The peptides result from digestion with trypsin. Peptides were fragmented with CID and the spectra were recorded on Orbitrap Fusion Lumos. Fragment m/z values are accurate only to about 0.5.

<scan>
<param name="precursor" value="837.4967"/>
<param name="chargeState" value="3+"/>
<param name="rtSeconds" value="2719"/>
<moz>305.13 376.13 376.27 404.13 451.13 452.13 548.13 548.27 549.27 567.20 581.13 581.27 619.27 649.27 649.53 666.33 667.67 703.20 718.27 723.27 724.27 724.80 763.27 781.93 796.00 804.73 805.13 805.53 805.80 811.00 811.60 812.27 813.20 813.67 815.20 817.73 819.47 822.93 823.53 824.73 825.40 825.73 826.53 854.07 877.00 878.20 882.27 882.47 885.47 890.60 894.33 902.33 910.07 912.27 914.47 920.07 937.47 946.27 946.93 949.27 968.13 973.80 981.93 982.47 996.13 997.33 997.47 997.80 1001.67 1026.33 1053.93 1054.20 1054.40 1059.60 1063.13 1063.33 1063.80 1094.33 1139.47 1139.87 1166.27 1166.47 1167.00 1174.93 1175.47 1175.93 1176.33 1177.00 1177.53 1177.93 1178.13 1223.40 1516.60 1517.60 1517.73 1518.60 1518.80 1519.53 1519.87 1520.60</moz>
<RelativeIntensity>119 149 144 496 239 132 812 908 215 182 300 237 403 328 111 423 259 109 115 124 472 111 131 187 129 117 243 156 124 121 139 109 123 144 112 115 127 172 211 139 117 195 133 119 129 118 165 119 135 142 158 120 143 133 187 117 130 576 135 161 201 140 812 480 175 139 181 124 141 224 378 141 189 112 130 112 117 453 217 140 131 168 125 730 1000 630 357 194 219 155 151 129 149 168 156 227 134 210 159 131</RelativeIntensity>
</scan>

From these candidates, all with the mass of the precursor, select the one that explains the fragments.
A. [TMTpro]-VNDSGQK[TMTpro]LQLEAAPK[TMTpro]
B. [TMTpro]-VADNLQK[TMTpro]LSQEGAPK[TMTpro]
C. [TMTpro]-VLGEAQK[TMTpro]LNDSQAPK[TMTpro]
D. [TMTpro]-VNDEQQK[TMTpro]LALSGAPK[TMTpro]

Result: C, [TMTpro]-VLGEAQK[TMTpro]LNDSQAPK[TMTpro].

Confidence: 0.99
Fragment annotation:
mz,ion
451.13,y_1
548.27,y_2
619.27,y_3
949.27,y_6
1063.33,y_7
805.13,y_9++
997.47,y_13++
1053.93,y_14++
404.13,b_1
902.33,b_6
724.27,b_8++
882.47,b_11++
946.27,b_12++
981.93,b_13++
376.13,a_1
703.20,b_4 or y_14+++
549.27,y_2 isotope